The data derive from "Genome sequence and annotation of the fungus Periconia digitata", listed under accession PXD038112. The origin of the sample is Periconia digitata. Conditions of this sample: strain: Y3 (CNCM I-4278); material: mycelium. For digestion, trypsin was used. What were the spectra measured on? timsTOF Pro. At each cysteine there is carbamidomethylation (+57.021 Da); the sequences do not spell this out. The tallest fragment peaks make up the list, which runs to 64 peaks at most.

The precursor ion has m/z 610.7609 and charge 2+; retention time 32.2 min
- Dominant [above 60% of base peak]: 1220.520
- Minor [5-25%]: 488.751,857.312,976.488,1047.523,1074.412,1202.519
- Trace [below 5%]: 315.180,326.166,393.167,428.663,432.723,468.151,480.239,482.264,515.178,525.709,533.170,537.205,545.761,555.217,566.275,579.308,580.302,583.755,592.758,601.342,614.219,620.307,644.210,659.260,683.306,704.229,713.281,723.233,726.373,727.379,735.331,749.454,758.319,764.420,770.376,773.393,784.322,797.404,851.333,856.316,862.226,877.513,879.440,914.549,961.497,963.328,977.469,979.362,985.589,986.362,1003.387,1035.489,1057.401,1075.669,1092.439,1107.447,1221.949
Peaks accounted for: 480.24 y4, 579.31 y5 +V, 726.37 y6 +F, 797.40 y7 +A, 979.36 y8 +E(fe), 525.71 y9 2+ +A, 1107.45 y10 +G, 856.32 b8, 1003.39 b9 +F, 1074.41 b10 +A
Peptide call: LGAEAFVDFAK + an iron(III) ion in place of three protons (+52.911 Da) (site open) (40%)
Neutral mass: 1219.507 Da